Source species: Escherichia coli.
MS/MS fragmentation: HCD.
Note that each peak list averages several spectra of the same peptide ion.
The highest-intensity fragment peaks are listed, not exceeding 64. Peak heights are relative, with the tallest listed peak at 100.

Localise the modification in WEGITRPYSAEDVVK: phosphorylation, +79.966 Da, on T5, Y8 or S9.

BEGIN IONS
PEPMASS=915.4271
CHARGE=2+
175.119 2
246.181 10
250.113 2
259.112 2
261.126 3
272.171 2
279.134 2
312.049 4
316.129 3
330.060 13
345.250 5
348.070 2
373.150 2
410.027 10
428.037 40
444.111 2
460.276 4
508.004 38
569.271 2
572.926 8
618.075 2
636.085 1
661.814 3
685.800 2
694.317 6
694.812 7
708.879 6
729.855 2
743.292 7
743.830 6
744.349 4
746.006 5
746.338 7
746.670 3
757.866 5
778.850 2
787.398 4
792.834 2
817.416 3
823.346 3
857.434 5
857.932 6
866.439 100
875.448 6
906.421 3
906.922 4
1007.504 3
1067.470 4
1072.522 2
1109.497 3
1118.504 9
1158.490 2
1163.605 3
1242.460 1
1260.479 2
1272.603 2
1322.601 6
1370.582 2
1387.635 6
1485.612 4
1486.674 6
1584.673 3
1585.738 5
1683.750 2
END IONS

Supporting ion data: b6 at 823.346, y9 at 1007.504 and y10 at 1163.605. Fit: T5, not Y8. Placement on T5 fits b6 at 823.346, y9 at 1007.504 and y10 at 1163.605; placement on S9 does not. The modification sits at T5, so the peptide is WEGIT[Phospho]RPYSAEDVVK.

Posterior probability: 99%
Explained peaks:
246.181 → y2
261.126 → int. PY
316.129 → b2
345.250 → y3
373.150 → b3
460.276 → y4
569.271 → b5-H3PO4
685.800 → b11²⁺
694.317 → b12-H3PO4²⁺
694.812 → b12-H3PO4²⁺ 13C
708.879 → y13-H3PO4²⁺
757.866 → y13²⁺
792.834 → b13²⁺
823.346 → b6
866.439 → precursor-H3PO4²⁺
906.421 → precursor-H2O²⁺
906.922 → precursor-NH3²⁺
1007.504 → y9
1072.522 → b9-H3PO4
1163.605 → y10
1272.603 → b11-H3PO4
1370.582 → b11
1387.635 → b12-H3PO4
1485.612 → b12
1584.673 → b13
1683.750 → b14